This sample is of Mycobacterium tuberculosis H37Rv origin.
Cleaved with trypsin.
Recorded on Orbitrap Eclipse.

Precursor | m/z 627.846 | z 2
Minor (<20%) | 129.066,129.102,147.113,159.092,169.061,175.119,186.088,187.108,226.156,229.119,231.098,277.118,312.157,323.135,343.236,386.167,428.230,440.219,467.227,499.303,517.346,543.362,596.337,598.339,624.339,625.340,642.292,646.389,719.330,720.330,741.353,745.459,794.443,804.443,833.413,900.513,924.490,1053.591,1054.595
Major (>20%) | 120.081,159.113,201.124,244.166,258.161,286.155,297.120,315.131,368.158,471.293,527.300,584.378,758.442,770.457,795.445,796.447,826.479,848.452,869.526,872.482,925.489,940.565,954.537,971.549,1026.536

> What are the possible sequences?
EGQAVWLGAVPK, probability 99%

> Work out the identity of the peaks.
129.102 = y(1)-H2O | 147.113 = y(1) | 159.092 = imm. W | 169.061 = b(2)-H2O | 226.156 = y(2)-H2O | 244.166 = y(2) | 297.120 = b(3)-H2O | 315.131 = b(3) | 343.236 = y(3) | 368.158 = b(4)-H2O | 386.167 = b(4) | 428.230 = int(WLGA) | 467.227 = b(5)-H2O | 471.293 = y(5) | 584.378 = y(6) | 770.457 = y(7) | 869.526 = y(8) | 940.565 = y(9)

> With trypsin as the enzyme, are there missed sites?
Zero.